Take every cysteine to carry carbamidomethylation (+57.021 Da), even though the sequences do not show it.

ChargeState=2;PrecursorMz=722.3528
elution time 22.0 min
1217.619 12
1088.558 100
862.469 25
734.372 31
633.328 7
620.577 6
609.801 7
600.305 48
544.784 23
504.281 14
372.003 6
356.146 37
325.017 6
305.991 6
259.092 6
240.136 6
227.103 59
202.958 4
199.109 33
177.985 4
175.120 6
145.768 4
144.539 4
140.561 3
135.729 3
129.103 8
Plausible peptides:
1) PEEPEKTELSER (99%)
Mods: none
Molecular formula: C60H98N16O25
Monoisotopic mass: 1442.6889 Da
Observed mass: 1442.691 Da
Residues whose order the peaks leave open: P1-E2, P4-E5, L9-E11
Ion assignments: y1 = 175.12, a2 = 199.11, b2 = 227.10, EE internal = 259.09, b3 = 356.15, y4 = 504.28, y9^2+ = 544.78, y10-H2O^2+ = 600.31, y5 = 633.33, y6 = 734.37, y7 = 862.47, y9 = 1088.56, y10 = 1217.62

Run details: The sample material stems from Homo sapiens. Note that fragmentation was by HCD.